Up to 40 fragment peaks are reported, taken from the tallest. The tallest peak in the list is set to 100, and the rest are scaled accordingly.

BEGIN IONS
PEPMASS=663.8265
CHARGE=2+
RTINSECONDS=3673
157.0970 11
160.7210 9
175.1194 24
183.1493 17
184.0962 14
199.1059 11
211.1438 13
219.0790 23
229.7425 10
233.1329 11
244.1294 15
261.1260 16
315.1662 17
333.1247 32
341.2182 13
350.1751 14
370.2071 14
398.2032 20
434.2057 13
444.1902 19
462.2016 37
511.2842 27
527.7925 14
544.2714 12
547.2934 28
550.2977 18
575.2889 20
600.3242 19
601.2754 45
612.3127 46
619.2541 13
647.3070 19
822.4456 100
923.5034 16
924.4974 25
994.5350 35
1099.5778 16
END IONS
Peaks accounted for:
175.1194  y_1
612.3127  y_5
822.4456  y_7
923.5034  y_8
994.5350  y_9
333.1247  b_3
398.2032  internal QATP
ID: M[Oxidation]GQATPIPNPER
Probability: 90%
Alternative assignments: nothing close
Mods: oxidation on M1
Elemental formula: C55H91N17O19S
Calculated mass: 1325.6398 Da
Share of listed intensity explained: 34%
Bond coverage: 5 of 11
Taxon: Aquifex aeolicus
Observed mass: 1325.638 Da
Peptide ends: one end was not made by the enzyme

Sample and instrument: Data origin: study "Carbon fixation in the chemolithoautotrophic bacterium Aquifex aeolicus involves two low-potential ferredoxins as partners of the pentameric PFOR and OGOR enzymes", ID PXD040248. Taxonomy: Aquifex aeolicus. Cleaved with trypsin. Fragmentation by HCD; spectra measured on Q Exactive.